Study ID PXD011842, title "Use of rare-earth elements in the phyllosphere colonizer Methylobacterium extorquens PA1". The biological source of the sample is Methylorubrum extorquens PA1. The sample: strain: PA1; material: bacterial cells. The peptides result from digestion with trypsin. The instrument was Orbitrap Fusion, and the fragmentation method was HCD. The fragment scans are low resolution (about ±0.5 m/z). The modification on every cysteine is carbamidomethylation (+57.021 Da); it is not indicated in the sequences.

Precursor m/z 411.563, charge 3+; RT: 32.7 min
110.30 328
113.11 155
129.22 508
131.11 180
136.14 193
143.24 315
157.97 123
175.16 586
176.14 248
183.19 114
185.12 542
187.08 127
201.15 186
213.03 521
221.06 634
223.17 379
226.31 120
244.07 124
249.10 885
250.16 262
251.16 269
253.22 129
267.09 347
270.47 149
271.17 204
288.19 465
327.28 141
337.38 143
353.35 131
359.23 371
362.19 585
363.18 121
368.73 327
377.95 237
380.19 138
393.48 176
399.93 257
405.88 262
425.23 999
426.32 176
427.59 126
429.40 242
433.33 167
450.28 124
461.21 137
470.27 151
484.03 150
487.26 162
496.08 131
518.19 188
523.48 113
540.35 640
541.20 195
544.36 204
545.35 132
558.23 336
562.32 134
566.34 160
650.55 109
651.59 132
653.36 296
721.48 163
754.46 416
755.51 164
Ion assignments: 175.16: y1 +R | 288.19: y2 +L | 425.23: y3 +H | 540.35: y4 +D | 653.36: y5 +L | 327.28: y5^2+ | 754.46: y6 +T | 377.95: y6^2+ | 484.03: y8^2+ +LV | 267.09: b2 +EH | 380.19: b3 +L | 249.10: b2-18 | 362.19: b3-18 | 461.21: b4-18 | 562.32: b5-18 | 368.73: y9^3+ or y6-18^2+ | 405.88: precursor-18^3+ | 363.18: b3-18 iso1 | 426.32: y3 iso1 | 541.20: y4 iso1 | 755.51: y6 iso1
Top hit: EHLVTLDHLR (0.99)
Intensity explained: 44%
Backbone bonds with an ion: 8 of 9
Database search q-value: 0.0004
Species: Methylorubrum extorquens
Measured neutral mass: 1231.667 Da
Order taken from the database: E1-H2